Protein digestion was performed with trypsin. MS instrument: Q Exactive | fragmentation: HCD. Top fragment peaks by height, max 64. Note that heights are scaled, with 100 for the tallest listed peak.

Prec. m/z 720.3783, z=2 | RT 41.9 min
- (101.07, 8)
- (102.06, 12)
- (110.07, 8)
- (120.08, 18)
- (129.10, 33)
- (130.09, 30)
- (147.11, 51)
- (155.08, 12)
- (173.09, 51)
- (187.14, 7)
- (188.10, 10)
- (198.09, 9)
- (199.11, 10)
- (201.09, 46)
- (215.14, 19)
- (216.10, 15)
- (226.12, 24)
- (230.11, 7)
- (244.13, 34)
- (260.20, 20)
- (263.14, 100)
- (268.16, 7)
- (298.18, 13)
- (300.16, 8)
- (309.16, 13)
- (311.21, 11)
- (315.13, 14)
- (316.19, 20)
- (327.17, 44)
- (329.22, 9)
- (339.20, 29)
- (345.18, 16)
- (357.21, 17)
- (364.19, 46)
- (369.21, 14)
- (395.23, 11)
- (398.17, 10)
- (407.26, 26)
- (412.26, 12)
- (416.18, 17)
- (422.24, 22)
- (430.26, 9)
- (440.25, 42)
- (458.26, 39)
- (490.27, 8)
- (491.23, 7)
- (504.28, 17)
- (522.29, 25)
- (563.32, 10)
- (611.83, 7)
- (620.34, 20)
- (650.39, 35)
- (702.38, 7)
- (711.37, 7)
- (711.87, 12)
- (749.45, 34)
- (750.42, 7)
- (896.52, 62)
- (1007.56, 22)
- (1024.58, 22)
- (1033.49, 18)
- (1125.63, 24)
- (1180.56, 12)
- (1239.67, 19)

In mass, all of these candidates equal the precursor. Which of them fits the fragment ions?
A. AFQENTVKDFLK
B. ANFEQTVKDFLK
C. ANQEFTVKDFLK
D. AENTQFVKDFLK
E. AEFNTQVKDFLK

Candidate D: AENTQFVKDFLK.

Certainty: 0.99
Identified fragments: 147.11 is y1 | 260.20 is y2 | 407.26 is y3 | 522.29 is y4 | 650.39 is y5 | 749.45 is y6 | 896.52 is y7 | 1024.58 is y8 | 1125.63 is y9 | 563.32 is y9++ | 1239.67 is y10 | 620.34 is y10++ | 201.09 is b2 | 315.13 is b3 | 416.18 is b4 | 1033.49 is b9 | 1180.56 is b10 | 129.10 is y1-H2O | 130.09 is y1-NH3 | 504.28 is y4-H2O | 440.25 is y7-NH3++ | 1007.56 is y8-NH3 | 611.83 is y10-NH3++ | 398.17 is b4-H2O | 173.09 is a2 | 711.37 is p-H2O++ | 711.87 is p-NH3++ | 188.10 is int. NT-CO | 198.09 is int. NT-H2O | 216.10 is int. NT | 230.11 is int. TQ | 244.13 is int. KD | 490.27 is int. FVKD | 491.23 is int. NTQF | 101.07 is immonium Q | 102.06 is immonium E | 120.08 is immonium F